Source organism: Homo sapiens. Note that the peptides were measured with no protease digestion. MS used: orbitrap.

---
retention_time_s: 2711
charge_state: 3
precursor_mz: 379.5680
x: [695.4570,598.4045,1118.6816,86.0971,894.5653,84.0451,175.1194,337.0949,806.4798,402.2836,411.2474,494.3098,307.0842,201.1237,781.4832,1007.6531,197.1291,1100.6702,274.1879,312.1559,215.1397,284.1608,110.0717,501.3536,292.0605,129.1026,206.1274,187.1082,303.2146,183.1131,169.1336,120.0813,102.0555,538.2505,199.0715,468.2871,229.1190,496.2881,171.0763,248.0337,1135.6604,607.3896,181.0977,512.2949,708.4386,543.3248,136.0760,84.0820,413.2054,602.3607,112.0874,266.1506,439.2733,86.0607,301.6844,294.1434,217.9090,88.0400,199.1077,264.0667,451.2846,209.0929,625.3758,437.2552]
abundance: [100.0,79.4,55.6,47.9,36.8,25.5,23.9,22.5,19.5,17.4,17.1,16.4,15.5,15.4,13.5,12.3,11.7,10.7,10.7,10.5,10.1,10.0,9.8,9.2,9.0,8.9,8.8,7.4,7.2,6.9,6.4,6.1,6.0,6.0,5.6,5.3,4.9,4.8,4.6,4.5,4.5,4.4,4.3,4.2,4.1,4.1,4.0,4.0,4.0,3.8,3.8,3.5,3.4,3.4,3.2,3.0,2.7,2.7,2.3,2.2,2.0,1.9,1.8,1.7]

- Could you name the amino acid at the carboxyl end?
  R, that is, arginine.

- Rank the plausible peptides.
  ELLRLTHVR
Match confidence: 99%

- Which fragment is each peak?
  imm. E-18: 84.05
imm. L/I: 86.10
a(1): 102.06
imm. H: 110.07
imm. R-17: 112.09
y(1): 175.12
y(3)^2: 206.13
a(2): 215.14
y(2): 274.19
y(3): 411.25
y(7)-17^2: 439.27
b(4)-18: 494.31
y(4): 512.29
b(5)-18: 607.39
y(5): 625.38
b(6)-18: 708.44
y(6): 781.48
y(7): 894.57
y(8): 1007.65